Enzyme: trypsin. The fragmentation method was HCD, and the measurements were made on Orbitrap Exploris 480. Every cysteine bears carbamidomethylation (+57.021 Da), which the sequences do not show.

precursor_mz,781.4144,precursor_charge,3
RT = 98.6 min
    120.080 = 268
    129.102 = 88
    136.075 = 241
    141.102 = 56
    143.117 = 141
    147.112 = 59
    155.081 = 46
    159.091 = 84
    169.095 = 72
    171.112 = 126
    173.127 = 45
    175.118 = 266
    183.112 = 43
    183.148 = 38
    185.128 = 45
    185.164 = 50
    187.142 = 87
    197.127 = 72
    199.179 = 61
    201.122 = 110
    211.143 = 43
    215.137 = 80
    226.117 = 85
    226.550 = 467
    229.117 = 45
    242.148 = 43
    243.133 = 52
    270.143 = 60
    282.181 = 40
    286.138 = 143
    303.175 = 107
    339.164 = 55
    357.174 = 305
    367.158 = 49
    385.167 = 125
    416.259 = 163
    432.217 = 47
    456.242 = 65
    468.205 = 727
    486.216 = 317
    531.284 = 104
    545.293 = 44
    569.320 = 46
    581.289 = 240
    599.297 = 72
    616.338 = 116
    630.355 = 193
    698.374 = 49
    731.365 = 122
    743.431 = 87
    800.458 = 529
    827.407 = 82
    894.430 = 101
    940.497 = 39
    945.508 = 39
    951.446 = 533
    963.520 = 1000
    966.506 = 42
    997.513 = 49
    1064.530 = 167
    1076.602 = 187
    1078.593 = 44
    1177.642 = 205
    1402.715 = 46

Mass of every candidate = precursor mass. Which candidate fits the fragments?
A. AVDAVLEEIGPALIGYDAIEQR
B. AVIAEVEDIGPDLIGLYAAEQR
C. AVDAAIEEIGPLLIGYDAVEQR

A

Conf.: 99%
Peak assignments:
| m/z | ion |
|---|---|
| 136.075 | Y immonium |
| 143.117 | a2 |
| 171.112 | b2 |
| 175.118 | y1 |
| 226.117 | internal GPA |
| 282.181 | internal PAL |
| 286.138 | b3 |
| 303.175 | y2 |
| 339.164 | b4-H2O |
| 357.174 | b4 |
| 432.217 | y3 |
| 456.242 | b5 |
| 569.320 | b6 |
| 616.338 | y5 |
| 698.374 | b7 |
| 731.365 | y6 |
| 827.407 | b8 |
| 894.430 | y7 |
| 940.497 | b9 |
| 951.446 | y8 |
| 997.513 | b10 |
| 1064.530 | y9 |
| 1402.715 | y13 |